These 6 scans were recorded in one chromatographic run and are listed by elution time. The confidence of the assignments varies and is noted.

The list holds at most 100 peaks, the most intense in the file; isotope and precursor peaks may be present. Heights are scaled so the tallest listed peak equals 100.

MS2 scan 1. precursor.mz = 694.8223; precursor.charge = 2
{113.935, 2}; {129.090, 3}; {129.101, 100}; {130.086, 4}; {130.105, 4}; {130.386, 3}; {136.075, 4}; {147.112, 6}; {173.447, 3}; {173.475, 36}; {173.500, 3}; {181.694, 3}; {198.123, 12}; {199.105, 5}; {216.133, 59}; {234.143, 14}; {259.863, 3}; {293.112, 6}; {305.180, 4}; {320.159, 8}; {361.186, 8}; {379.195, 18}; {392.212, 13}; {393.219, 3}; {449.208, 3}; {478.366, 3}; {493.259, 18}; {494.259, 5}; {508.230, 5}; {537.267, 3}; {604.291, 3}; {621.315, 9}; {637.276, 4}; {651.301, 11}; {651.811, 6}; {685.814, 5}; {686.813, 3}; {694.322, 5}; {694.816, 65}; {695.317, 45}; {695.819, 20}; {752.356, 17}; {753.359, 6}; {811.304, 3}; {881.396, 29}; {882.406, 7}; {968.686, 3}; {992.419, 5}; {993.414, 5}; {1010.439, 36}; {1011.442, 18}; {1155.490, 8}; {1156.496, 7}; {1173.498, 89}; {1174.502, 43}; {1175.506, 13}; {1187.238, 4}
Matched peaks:
| m/z | ion |
|---|---|
| 147.112 | y1 +K |
| 234.143 | y2 +S |
| 305.180 | y3 +A |
| 392.212 | y4 +S |
| 493.259 | y5 +T |
| 621.315 | y6 +Q |
| 752.356 | y7 +M |
| 881.396 | y8 +E |
| 1010.439 | y9 +E |
| 1173.498 | y10 +Y |
| 651.301 | y11++ +K |
| 216.133 | b2 +SK |
| 379.195 | b3 +Y |
| 637.276 | b5 +EE |
| 1155.490 | b10 |
| 129.101 | y1-H2O |
| 130.086 | y1-NH3 |
| 604.291 | y6-NH3 |
| 992.419 | y9-H2O |
| 198.123 | b2-H2O |
| 199.105 | b2-NH3 |
| 361.186 | b3-H2O |
| 685.814 | precursor-H2O++ |
| 694.816 | precursor++ |
| 293.112 | int. YE |
| 136.075 | Imm-Y |
| 130.105 | y1-H2O iso1 |
| 393.219 | y4 iso1 |
| 494.259 | y5 iso1 |
| 695.317 | precursor++ iso1 |
| 695.819 | precursor++ iso2 |
| 753.359 | y7 iso1 |
| 882.406 | y8 iso1 |
| 993.414 | y9-H2O iso1 |
| 1011.442 | y9 iso1 |
| 1156.496 | b10 iso1 |
| 1174.502 | y10 iso1 |
| 1175.506 | y10 iso2 |
Proposed peptide: SKYEEMQTSASK
Confidence in the match: near certain, 99%
Cleavages seen: 11 of 11; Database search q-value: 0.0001

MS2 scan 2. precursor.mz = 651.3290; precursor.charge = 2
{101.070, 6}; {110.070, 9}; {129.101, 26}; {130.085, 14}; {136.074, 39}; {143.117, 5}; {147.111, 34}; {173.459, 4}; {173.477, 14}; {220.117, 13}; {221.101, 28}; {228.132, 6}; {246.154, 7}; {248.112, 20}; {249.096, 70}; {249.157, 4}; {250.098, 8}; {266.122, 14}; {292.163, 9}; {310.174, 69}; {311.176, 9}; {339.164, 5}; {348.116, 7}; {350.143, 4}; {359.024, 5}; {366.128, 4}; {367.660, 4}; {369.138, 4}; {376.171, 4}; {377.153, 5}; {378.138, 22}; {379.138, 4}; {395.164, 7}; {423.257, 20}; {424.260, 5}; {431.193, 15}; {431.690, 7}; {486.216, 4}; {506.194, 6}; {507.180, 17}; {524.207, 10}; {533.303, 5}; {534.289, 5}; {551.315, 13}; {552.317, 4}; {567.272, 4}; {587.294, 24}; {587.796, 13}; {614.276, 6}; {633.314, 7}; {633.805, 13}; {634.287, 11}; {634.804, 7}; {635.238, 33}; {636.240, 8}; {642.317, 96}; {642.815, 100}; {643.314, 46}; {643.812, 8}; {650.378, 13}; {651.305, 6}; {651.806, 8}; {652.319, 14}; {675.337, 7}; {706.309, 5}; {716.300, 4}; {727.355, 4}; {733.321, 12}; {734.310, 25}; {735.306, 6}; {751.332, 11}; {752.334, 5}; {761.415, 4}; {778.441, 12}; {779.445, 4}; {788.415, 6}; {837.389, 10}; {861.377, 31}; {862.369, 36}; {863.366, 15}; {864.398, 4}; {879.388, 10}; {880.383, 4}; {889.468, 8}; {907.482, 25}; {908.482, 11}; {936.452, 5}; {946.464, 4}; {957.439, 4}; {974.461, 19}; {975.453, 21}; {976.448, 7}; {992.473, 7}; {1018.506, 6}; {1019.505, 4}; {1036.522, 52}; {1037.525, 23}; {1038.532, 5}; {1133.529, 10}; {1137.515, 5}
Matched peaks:
| m/z | ion |
|---|---|
| 147.111 | y1 +K |
| 310.174 | y2 +Y |
| 423.257 | y3 +I |
| 551.315 | y4 +Q |
| 778.441 | y6 +QV |
| 907.482 | y7 +E |
| 1036.522 | y8 +E |
| 587.294 | y9++ +H |
| 266.122 | b2 +QH |
| 395.164 | b3 +E |
| 524.207 | b4 +E |
| 751.332 | b6 +QV |
| 376.171 | b6++ |
| 879.388 | b7 +Q |
| 992.473 | b8 +I |
| 129.101 | y1-H2O |
| 130.085 | y1-NH3 |
| 292.163 | y2-H2O |
| 533.303 | y4-H2O |
| 534.289 | y4-NH3 |
| 761.415 | y6-NH3 |
| 889.468 | y7-H2O |
| 1018.506 | y8-H2O |
| 248.112 | b2-H2O |
| 249.096 | b2-NH3 |
| 377.153 | b3-H2O |
| 378.138 | b3-NH3 |
| 506.194 | b4-H2O |
| 507.180 | b4-NH3 |
| 635.238 | b5-NH3 |
| 733.321 | b6-H2O |
| 734.310 | b6-NH3 |
| 367.660 | b6-NH3++ |
| 861.377 | b7-H2O |
| 862.369 | b7-NH3 |
| 431.193 | b7-H2O++ |
| 974.461 | b8-H2O |
| 975.453 | b8-NH3 |
| 1137.515 | b9-H2O |
| 101.070 | a1 |
| 642.317 | precursor-H2O++ |
| 642.815 | precursor-NH3++ |
| 228.132 | int. QV |
| 486.216 | int. EEQV |
| 110.070 | Imm-H |
| 136.074 | Imm-Y |
| 250.098 | b2-NH3 iso1 |
| 311.176 | y2 iso1 |
| 379.138 | b3-NH3 iso1 |
| 424.260 | y3 iso1 |
| 552.317 | y4 iso1 |
| 587.796 | y9++ iso1 |
| 636.240 | b5-NH3 iso1 |
| 643.314 | precursor-NH3++ iso1 |
| 643.812 | precursor-NH3++ iso2 |
| 735.306 | b6-NH3 iso1 |
| 752.334 | b6 iso1 |
| 779.445 | y6 iso1 |
| 863.366 | b7-NH3 iso1 |
| 908.482 | y7 iso1 |
| 976.448 | b8-NH3 iso1 |
| 1019.505 | y8-H2O iso1 |
| 1037.525 | y8 iso1 |
| 1038.532 | y8 iso2 |
Proposed peptide: QHEEQVQIYK
Confidence in the match: near certain, 99%
Cleavages seen: 8 of 9; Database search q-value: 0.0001

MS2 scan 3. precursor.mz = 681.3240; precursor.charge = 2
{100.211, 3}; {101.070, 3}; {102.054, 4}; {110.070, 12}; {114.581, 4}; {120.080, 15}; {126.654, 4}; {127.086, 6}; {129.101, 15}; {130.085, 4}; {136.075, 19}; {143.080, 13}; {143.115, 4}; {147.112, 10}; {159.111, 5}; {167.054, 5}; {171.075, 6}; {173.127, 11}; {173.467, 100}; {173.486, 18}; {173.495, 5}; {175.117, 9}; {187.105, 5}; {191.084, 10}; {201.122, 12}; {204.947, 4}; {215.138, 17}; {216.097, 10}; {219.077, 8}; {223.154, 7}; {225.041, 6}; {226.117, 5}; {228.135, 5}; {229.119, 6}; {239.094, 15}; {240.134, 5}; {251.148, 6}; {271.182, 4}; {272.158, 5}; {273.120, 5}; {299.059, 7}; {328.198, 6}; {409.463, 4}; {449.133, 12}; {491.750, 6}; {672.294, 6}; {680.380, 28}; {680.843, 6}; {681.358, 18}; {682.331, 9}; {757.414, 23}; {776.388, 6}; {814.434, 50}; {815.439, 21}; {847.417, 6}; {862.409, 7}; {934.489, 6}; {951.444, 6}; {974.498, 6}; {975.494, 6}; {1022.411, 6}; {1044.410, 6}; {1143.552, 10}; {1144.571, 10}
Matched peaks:
| m/z | ion |
|---|---|
| 175.117 | y1 +R |
| 757.414 | y7 |
| 814.434 | y8 +G |
| 1143.552 | y11 +DDV |
| 219.077 | b2 +SM |
| 449.133 | b4 +DD |
| 191.084 | a2 |
| 226.117 | int. GPA |
| 240.134 | int. PAA |
| 102.054 | Imm-E |
| 815.439 | y8 iso1 |
Proposed peptide: SMDDVGPAATELR
Confidence in the match: likely, 75%
Other candidates: something unlisted, long shot, 25%

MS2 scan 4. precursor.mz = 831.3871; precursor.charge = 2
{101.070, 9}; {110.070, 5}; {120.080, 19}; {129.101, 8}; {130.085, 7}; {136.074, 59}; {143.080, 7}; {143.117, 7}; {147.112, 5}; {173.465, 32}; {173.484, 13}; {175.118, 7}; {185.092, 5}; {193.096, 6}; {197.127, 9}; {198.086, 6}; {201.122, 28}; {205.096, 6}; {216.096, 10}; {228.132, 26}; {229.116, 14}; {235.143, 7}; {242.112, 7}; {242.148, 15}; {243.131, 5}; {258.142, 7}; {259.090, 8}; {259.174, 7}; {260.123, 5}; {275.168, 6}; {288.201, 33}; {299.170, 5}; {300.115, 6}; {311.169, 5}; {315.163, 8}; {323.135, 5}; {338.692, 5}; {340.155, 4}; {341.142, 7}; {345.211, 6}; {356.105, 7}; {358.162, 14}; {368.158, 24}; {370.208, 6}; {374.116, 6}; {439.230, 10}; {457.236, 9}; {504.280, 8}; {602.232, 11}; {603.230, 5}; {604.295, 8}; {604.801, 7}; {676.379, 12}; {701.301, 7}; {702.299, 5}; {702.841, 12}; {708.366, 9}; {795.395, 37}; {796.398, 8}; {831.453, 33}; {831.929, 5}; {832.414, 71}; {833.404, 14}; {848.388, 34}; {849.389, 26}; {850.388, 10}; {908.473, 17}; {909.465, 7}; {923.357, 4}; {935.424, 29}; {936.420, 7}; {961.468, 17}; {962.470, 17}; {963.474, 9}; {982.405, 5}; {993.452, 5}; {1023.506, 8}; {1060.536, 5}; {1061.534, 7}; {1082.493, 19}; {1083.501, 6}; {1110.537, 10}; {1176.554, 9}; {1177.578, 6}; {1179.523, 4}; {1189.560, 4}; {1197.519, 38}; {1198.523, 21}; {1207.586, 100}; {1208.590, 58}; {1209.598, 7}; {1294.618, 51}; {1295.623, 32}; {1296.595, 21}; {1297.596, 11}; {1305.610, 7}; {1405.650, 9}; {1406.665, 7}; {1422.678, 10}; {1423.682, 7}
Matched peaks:
| m/z | ion |
|---|---|
| 147.112 | y1 +K |
| 848.388 | y8 |
| 961.468 | y9 +I |
| 1060.536 | y10 +V |
| 229.116 | b2 +DL |
| 358.162 | b3 +E |
| 602.232 | b5 +ED |
| 701.301 | b6 +V |
| 129.101 | y1-H2O |
| 130.085 | y1-NH3 |
| 340.155 | b3-H2O |
| 201.122 | a2 |
| 110.070 | Imm-H |
| 120.080 | Imm-F |
| 603.230 | b5 iso1 |
| 702.299 | b6 iso1 |
| 849.389 | y8 iso1 |
| 850.388 | y8 iso2 |
| 962.470 | y9 iso1 |
| 963.474 | y9 iso2 |
Proposed peptide: DLEEDVIGDTSGHFK
Confidence in the match: near certain, 99%
Cleavages seen: 6 of 14; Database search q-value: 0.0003
Another precursor seems to contribute: FGYVDFSSEEEVQK [z=2] - b2 205.096, y2 275.168, b3 368.158, y8 935.424, y9 1082.493, y10 1197.519, y11 1296.595

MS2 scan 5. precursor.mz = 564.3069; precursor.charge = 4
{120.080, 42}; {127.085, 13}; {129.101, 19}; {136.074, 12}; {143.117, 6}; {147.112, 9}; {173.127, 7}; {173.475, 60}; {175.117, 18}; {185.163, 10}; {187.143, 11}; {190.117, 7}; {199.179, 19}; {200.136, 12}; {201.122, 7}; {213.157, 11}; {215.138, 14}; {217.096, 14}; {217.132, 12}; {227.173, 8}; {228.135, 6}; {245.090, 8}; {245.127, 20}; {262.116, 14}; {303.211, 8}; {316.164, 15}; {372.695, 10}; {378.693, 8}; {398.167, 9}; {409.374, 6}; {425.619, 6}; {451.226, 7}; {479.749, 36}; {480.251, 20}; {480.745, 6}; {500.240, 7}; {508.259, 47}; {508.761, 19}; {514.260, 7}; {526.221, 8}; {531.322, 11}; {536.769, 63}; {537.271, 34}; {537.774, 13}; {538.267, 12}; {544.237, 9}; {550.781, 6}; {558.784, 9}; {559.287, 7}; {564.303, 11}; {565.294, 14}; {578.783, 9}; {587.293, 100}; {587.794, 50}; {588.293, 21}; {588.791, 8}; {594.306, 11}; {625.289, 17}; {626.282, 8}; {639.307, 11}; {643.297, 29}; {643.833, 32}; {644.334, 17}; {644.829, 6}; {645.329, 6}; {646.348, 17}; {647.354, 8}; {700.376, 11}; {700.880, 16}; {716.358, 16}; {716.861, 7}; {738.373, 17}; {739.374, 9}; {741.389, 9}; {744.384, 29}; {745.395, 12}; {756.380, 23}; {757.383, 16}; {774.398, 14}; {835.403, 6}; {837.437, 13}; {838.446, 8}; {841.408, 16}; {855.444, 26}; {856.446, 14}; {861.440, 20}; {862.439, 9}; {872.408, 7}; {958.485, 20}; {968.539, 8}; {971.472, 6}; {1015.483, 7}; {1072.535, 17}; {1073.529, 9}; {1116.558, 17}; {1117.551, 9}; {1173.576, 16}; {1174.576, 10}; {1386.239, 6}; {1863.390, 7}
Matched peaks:
| m/z | ion |
|---|---|
| 175.117 | y1 +R |
| 303.211 | y2 +K |
| 531.322 | y4 +EV |
| 646.348 | y5 +D |
| 774.398 | y6 +Q |
| 861.440 | y7 +S |
| 958.485 | y8 +P |
| 479.749 | y8++ |
| 508.259 | y9++ +G |
| 1072.535 | y10 +G |
| 536.769 | y10++ |
| 1173.576 | y11 +T |
| 587.293 | y11++ |
| 643.833 | y12++ +I |
| 700.376 | y13++ +L |
| 544.237 | b5 |
| 643.297 | b6 +V |
| 756.380 | b7 +L |
| 855.444 | b8 +V |
| 968.539 | b9 +L |
| 578.783 | y11-NH3++ |
| 741.389 | y14-NH3++ |
| 398.167 | b4-H2O |
| 526.221 | b5-H2O |
| 625.289 | b6-H2O |
| 626.282 | b6-NH3 |
| 738.373 | b7-H2O |
| 837.437 | b8-H2O |
| 564.303 | precursor++++ |
| 185.163 | int. VL-CO |
| 187.143 | int. IT-CO |
| 199.179 | int. LI-CO |
| 200.136 | int. QV-CO |
| 213.157 | int. VL |
| 215.138 | int. IT |
| 227.173 | int. LI |
| 228.135 | int. QV |
| 480.251 | y8++ iso1 |
| 508.761 | y9++ iso1 |
| 537.271 | y10++ iso1 |
| 537.774 | y10++ iso2 |
| 587.794 | y11++ iso1 |
| 588.293 | y11++ iso2 |
| 588.791 | y11++ iso3 |
| 644.334 | y12++ iso1 |
| 647.354 | y5 iso1 |
| 700.880 | y13++ iso1 |
| 739.374 | b7-H2O iso1 |
| 757.383 | b7 iso1 |
| 838.446 | b8-H2O iso1 |
| 856.446 | b8 iso1 |
| 862.439 | y7 iso1 |
| 1073.529 | y10 iso1 |
| 1174.576 | y11 iso1 |
Proposed peptide: EGTQQVLVLITGGPSQDEVKR
Confidence in the match: near certain, 99%
Cleavages seen: 15 of 20; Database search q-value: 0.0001; From protein: Collagen alpha-3(VI) chain-like protein (ROHU_018803, A0A498NB91); Organism: Labeo rohita

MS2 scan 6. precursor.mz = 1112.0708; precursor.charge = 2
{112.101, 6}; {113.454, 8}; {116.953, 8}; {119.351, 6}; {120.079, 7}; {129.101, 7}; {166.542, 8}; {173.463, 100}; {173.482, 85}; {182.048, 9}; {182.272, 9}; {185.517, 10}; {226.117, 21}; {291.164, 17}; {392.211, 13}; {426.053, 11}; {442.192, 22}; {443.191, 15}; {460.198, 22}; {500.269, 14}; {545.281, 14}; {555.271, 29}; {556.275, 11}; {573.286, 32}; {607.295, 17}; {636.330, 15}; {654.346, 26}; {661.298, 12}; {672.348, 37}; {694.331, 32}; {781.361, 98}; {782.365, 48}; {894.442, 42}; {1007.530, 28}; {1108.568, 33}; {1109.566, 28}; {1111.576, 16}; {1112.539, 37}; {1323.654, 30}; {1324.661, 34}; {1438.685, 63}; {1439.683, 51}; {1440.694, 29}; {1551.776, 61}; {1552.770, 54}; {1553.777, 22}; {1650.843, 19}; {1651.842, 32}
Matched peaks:
| m/z | ion |
|---|---|
| 291.164 | y3 +GSK |
| 392.211 | y4 +T |
| 607.295 | y6 +SQ |
| 694.331 | y7 +S |
| 781.361 | y8 +S |
| 894.442 | y9 +I |
| 1007.530 | y10 +L |
| 1108.568 | y11 +T |
| 1323.654 | y13 +SQ |
| 1438.685 | y14 +D |
| 1551.776 | y15 +I |
| 1650.843 | y16 +V |
| 460.198 | b5 |
| 573.286 | b6 +L |
| 672.348 | b7 +V |
| 129.101 | y1-H2O |
| 226.117 | b3-H2O |
| 442.192 | b5-H2O |
| 555.271 | b6-H2O |
| 654.346 | b7-H2O |
| 556.275 | b6-H2O iso1 |
| 782.365 | y8 iso1 |
| 1109.566 | y11 iso1 |
| 1324.661 | y13 iso1 |
| 1439.683 | y14 iso1 |
| 1440.694 | y14 iso2 |
| 1552.770 | y15 iso1 |
| 1553.777 | y15 iso2 |
| 1651.842 | y16 iso1 |
Proposed peptide: ATASELVIDSQTLISSSQTGSK
Confidence in the match: near certain, 99%
Cleavages seen: 13 of 21; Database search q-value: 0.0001; From protein: Uridylate-specific endoribonuclease (ROHU_011728, A0A498L5V8); Organism: Labeo rohita

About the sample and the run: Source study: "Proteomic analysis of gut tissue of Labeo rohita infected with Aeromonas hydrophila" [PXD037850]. The sample was taken from Labeo rohita. Sample details: material: intestine tissue; treatment: vehicle (PBS injection); time: 48 hours post infection. Digested with trypsin. MS2 spectra: HCD, acquired on Orbitrap Fusion.